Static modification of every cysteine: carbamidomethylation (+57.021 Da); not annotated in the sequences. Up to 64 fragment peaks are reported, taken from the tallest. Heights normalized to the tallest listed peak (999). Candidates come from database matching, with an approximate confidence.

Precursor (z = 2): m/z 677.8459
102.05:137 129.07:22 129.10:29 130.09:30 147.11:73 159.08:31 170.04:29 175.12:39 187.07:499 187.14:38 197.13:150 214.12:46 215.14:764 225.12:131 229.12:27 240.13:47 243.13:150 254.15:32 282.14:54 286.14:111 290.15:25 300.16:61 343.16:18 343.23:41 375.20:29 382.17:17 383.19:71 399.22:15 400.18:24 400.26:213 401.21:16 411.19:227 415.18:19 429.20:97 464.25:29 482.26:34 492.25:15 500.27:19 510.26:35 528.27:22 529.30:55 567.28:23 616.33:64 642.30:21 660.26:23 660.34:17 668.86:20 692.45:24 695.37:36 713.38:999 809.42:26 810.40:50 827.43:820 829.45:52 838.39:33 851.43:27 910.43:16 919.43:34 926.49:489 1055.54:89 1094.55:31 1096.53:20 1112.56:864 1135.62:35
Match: EIGEVNPSEGPVK
Estimated probability: 0.99
PTMs: none | Elemental formula: C58H95N15O22 | Calculated monoisotopic mass: 1353.6776 Da | Precursor mass error: -0.3 ppm | Intensity explained: 91% | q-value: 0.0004
Ions assigned: a1 102.05, y1-H2O 129.10, y1-NH3 130.09, y1 147.11, internal GE-CO 159.08, internal GE 187.07, internal PV 197.13, internal VN 214.12, a2 215.14, b2-H2O 225.12, internal EV 229.12, b2 243.13, internal GPV 254.15, b3-H2O 282.14, internal GEV 286.14, b3 300.16, internal EVN 343.16, y3 343.23, internal EGPV 383.19, internal IGEV 399.22, internal GEVN 400.18, y4 400.26, a4 401.21, b4-H2O 411.19, b4 429.20, a5 500.27, b5-H2O 510.26, b5 528.27, y5 529.30, internal PSEGPV 567.28, y6 616.33, b6 642.30, y7-H2O 695.37, y7 713.38, y8-H2O 809.42, y8-NH3 810.40, y8 827.43, y9 926.49, y10 1055.54, y11-H2O 1094.55, y11 1112.56

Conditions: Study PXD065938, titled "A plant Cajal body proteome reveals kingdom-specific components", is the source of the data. The sample was sourced from Nicotiana benthamiana. Recorded for this sample: material: leaf nuclear fractions and isolated Cajal bodies; extract: fluorescence-activated sorted nuclei and particles, crosslink reversed; method: label-free, Orbitrap Exploris 480, top20 HCD; pooled peak list. Protease used: trypsin. Where isotope peaks gave a fragment's charge, it was converted to its singly charged m/z.